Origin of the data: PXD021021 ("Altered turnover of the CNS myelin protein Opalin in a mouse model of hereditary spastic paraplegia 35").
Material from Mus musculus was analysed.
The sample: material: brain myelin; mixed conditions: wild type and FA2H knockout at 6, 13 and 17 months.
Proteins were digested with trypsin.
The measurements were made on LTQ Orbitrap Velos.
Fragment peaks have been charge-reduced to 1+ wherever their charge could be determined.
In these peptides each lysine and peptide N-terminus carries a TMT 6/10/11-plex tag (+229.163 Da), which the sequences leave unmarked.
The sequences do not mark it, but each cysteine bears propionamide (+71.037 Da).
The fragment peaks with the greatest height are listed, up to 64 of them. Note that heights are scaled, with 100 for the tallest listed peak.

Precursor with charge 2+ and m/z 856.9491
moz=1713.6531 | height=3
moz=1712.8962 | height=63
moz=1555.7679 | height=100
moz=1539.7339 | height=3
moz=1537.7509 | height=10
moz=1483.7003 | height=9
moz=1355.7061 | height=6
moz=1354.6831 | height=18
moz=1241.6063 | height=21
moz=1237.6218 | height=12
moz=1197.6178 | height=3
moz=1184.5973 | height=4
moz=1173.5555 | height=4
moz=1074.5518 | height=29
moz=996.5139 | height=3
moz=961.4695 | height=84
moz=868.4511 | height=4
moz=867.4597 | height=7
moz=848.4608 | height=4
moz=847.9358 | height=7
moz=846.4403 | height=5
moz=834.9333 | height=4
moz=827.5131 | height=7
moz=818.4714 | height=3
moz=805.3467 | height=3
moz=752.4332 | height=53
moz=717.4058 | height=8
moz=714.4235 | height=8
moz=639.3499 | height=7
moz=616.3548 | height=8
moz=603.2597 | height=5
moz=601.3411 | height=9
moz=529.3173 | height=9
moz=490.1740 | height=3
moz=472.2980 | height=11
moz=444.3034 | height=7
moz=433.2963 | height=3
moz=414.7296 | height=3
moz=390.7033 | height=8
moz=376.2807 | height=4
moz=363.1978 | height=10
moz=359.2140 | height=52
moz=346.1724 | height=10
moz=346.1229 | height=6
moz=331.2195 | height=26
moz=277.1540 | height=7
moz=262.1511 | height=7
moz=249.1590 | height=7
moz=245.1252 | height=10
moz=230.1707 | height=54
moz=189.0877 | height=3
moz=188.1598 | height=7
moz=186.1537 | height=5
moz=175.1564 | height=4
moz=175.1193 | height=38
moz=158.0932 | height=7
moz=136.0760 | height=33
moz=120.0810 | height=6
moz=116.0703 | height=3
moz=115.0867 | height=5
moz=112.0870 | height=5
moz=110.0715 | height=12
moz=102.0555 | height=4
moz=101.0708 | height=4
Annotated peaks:
102.0555  immonium E
112.0870  immonium R-NH3
136.0760  immonium Y
158.0932  y1-NH3
175.1193  y1
189.0877  ST internal
230.1707  whole tag
245.1252  y2-NH3
249.1590  IY-CO internal
262.1511  y2
277.1540  IY internal
331.2195  a1
346.1229  TED internal
346.1724  y3-NH3
359.2140  b1
363.1978  y3
444.3034  a2
472.2980  b2
529.3173  b3
616.3548  b4
639.3499  y5
717.4058  b5
752.4332  y6
846.4403  b6
847.9358  p-H2O^2
867.4597  y7
961.4695  b7
996.5139  y8
1074.5518  b8
1184.5973  y10
1237.6218  b9
1241.6063  y11
1354.6831  y12
1712.8962  p
Match: ELGSTEDIYITSR
Estimated probability: 99%
Molecular formula: C71[13C]4H122N17[15N]O27; Precursor error: +0.3 ppm; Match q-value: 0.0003; Organism: Mus musculus